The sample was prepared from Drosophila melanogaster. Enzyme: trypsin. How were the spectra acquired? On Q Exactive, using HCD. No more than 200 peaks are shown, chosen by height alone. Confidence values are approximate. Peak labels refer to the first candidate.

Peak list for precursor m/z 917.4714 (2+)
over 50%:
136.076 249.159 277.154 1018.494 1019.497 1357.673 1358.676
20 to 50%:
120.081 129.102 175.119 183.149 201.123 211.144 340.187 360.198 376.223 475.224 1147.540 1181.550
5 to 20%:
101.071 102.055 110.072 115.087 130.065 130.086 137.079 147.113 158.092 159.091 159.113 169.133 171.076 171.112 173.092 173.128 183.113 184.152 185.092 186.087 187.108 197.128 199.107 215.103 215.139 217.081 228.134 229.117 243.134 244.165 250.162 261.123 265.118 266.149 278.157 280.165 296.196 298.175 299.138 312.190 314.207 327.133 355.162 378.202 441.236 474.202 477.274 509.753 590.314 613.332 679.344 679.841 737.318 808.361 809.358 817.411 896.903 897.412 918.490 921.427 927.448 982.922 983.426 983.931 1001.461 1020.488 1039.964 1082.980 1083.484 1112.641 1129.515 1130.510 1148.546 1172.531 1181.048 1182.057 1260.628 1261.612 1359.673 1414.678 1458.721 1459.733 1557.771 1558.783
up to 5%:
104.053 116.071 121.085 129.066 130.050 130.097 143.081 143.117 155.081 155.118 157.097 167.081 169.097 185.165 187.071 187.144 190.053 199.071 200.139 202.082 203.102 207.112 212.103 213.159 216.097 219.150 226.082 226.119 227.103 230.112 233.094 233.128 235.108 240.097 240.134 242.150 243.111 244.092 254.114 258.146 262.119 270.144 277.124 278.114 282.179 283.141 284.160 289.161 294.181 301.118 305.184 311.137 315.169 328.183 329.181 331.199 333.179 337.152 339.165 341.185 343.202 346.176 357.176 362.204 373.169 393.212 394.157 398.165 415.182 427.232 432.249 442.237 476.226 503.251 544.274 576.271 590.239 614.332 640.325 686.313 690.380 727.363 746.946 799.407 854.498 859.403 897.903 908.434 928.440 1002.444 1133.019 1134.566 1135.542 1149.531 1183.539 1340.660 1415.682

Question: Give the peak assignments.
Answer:
- imm(E), 102.055
- imm(F), 120.081
- imm(F) iso1, 121.085
- imm(Y), 136.076
- imm(Y) iso1, 137.079
- y1-NH3, 158.092
- internal TP-CO, 171.112
- internal VT-CO, 173.128
- y1, 175.119
- internal VT-H2O, 183.113
- internal PI-CO, 183.149
- internal PI-CO iso1, 184.152
- internal IV-CO, 185.165
- internal AN, 186.087
- internal DA, 187.071
- internal TP, 199.107
- internal VT, 201.123
- internal PI, 211.144
- internal IV, 213.159
- internal IE-CO, 215.139
- internal EP, 227.103
- internal IE, 243.134
- a2, 249.159
- a2 iso1, 250.162
- b2, 277.154
- b2 iso1, 278.157
- internal VTP-H2O, 280.165
- internal PLA, 282.179
- y2, 289.161
- internal TPI-H2O, 294.181
- internal IVT-H2O, 296.196
- internal VTP, 298.175
- internal TPI, 312.190
- internal IVT, 314.207
- internal PIE, 340.187
- y3, 360.198
- b3, 376.223
- internal TPIE, 441.236
- internal TPIE iso1, 442.237
- y4, 475.224
- y4 iso1, 476.226
- b4, 477.274
- y9²⁺, 509.753
- internal PLAFD, 544.274
- y12²⁺, 679.344
- y12²⁺ iso1, 679.841
- y6, 737.318
- y7, 808.361
- y7 iso1, 809.358
- y8, 921.427
- y9-NH3, 1001.461
- y9, 1018.494
- y9 iso1, 1019.497
- y10-H2O, 1129.515
- y10-H2O iso1, 1130.510
- y10, 1147.540
- y10 iso1, 1148.546
- y11, 1260.628
- y12-NH3, 1340.660
- y12, 1357.673
- y12 iso1, 1358.676
- y12 iso2, 1359.673
- y13, 1458.721
- y13 iso1, 1459.733
- y14, 1557.771
- y14 iso1, 1558.783

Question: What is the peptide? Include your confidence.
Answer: YIVTPIEPLAFDDANR [99%]

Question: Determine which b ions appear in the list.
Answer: b2, b3 and b4.